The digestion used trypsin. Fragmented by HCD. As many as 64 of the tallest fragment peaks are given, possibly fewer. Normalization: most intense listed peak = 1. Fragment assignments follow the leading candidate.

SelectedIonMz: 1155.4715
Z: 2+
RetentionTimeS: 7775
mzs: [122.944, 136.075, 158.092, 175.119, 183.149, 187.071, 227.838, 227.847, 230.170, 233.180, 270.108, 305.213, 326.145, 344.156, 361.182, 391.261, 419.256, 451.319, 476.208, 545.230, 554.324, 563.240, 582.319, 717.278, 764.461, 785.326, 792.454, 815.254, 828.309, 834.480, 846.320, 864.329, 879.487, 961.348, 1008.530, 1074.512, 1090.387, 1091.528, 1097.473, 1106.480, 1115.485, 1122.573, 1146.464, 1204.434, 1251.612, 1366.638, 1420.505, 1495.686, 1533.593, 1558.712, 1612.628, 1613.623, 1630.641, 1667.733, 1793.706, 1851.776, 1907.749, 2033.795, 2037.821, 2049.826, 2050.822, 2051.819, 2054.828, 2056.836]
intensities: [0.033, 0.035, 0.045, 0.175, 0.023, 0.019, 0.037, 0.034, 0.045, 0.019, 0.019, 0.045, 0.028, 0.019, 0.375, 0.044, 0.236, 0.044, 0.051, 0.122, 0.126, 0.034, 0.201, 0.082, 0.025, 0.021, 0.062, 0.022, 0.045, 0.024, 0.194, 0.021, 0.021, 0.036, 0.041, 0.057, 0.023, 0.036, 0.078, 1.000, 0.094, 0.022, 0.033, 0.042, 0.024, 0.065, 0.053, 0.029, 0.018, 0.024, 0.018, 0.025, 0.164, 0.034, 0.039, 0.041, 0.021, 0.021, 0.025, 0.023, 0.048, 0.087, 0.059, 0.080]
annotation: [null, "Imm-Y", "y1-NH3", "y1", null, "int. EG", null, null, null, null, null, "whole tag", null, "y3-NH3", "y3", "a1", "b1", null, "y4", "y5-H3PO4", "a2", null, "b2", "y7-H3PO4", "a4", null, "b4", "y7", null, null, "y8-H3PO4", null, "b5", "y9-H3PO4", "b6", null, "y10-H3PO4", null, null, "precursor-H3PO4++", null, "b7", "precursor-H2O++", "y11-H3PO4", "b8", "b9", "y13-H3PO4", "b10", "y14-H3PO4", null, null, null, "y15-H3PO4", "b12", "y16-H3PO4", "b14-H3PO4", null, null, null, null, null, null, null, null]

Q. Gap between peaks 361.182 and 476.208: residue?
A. Gap 115.026: aspartate (D), residue mass 115.027.

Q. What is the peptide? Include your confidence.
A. {"[TMTpro]-NYPLSENEDEGDS[Phospho]DGER": "confident"}